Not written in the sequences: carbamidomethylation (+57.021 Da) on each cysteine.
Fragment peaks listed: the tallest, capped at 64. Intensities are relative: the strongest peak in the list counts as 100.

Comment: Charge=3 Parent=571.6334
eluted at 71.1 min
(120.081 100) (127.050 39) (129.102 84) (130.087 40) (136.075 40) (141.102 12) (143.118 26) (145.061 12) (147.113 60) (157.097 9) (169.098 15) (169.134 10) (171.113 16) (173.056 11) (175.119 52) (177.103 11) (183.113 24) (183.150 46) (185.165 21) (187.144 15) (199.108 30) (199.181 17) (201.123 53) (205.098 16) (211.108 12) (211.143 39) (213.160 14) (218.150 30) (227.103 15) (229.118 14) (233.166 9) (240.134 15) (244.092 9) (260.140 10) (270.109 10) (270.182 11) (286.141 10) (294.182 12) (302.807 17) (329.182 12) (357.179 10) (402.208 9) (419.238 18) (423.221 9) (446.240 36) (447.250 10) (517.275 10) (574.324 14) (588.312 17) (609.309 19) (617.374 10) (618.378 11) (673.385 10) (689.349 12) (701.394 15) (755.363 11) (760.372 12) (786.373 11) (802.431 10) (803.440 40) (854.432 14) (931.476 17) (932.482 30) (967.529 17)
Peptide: GDLDSRPIGEVLNEAK - confident
Precursor error: +2.5 ppm
Share of listed intensity explained: 27%
Protein: Ribosomal protein uS12 methylthiotransferase RimO (rimO, B4F137)
Protein positions: 164-179
Species: Proteus mirabilis
Peak identities:
- 147.113: y1
- 218.150: y2
- 574.324: y5
- 673.385: y6
- 802.431: y7
- 173.056: b2
- 286.141: b3
- 854.432: b8
- 129.102: y1-H2O
- 130.087: y1-NH3
- 201.123: y2-NH3
- 329.182: y3-H2O
- 145.061: a2
- 357.179: LNE internal
Probable co-eluting peptide: IPEGEVVPFR, charge 2, m/z 571.81; its peaks: y1 175.119, b2 211.143, y3 419.238, y5 617.374, y7 803.440, y8 932.482

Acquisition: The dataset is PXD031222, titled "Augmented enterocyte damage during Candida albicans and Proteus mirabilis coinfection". Organisms in this study: Candida albicans and Proteus mirabilis HI4320. Experimental condition: strain: HI4320; medium: KBM cell culture medium; treatment: none (unconditioned medium); time: 5 h. Enzymatic digestion was performed using trypsin. Spectrometer: Q Exactive HF.